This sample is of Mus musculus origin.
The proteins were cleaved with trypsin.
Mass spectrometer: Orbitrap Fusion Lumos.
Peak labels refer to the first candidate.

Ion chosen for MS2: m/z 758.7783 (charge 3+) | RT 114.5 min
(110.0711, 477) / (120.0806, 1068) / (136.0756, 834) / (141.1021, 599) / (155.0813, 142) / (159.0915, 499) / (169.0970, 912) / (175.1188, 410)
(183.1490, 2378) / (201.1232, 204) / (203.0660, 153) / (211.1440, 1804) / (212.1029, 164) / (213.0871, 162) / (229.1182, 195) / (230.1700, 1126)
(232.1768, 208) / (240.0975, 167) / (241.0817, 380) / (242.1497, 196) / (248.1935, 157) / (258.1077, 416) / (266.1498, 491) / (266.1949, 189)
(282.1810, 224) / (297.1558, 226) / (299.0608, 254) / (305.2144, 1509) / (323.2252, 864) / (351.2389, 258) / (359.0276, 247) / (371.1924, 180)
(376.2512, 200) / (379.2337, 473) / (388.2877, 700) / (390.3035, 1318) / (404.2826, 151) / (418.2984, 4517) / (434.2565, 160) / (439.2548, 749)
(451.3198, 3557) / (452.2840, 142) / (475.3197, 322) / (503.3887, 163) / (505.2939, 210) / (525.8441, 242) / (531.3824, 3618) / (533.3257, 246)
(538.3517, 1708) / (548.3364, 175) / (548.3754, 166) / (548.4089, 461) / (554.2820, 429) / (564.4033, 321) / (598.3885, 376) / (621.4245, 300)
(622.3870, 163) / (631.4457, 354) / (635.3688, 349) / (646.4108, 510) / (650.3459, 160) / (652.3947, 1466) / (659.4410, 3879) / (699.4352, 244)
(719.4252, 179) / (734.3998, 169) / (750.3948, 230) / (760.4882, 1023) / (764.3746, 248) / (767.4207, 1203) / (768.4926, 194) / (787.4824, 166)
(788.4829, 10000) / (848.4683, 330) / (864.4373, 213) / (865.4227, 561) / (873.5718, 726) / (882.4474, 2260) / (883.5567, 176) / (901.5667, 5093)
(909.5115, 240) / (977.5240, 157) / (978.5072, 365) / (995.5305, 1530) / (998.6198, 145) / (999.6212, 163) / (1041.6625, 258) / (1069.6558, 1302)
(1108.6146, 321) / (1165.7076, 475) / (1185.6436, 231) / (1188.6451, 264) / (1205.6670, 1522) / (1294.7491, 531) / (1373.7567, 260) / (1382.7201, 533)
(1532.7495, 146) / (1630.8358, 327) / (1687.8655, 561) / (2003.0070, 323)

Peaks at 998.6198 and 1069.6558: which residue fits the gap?
Spacing 71.0360 -> alanine (A), residue mass 71.0371.

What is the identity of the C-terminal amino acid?
Lysine, i.e. K.

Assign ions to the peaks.
y1+ +K[+304.2071] (451.3198), y2+ +S (538.3517), y3+ +N (652.3947), y4+ +D (767.4207), y5+ +D (882.4474), y6+ +L (995.5305), y7+ +L (1108.6146), y8+ +P (1205.6670), y10+ +PA (1373.7567), b1+ +[+304.2071]-I (418.2984), b2+ +L (531.3824), b3+ +Q (659.4410), b4+ +E (788.4829), b5+ +L (901.5667), b6+ +P (998.6198), b7+ +A (1069.6558), y3-NH3+ (635.3688), y4-NH3+ (750.3948), y5-H2O+ (864.4373), y5-NH3+ (865.4227), y6-H2O+ (977.5240), y6-NH3+ (978.5072), y8-NH3+ (1188.6451), b5-H2O+ (883.5567), a1+ (390.3035), a2+ (503.3887), a3+ (631.4457), a4+ (760.4882), a5+ (873.5718), a7+ (1041.6625), int(PA-CO) (141.1021), int(PA) (169.0970), int(LP-CO) (183.1490), int(LD-CO) (201.1232), int(LP) (211.1440), int(LD) (229.1182), int(QE-H2O) (240.0975), int(LQ) (242.1497), int(QE) (258.1077), int(PAP) (266.1498), int(LPA) (282.1810), int(LQE) (371.1924), int(LPAP) (379.2337), int(PLLD) (439.2548), int(PLLDD) (554.2820), cleaved tag (305.2144), b6+ isotope (999.6212)

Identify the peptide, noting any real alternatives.
[+304.2071]-ILQELPAPLLDDNSK[+304.2071]
Assignment confidence: near certain, 99%
Competing matches: none close

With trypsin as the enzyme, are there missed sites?
No.

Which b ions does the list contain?
b1, b2, b3, b4, b5, b6 and b7.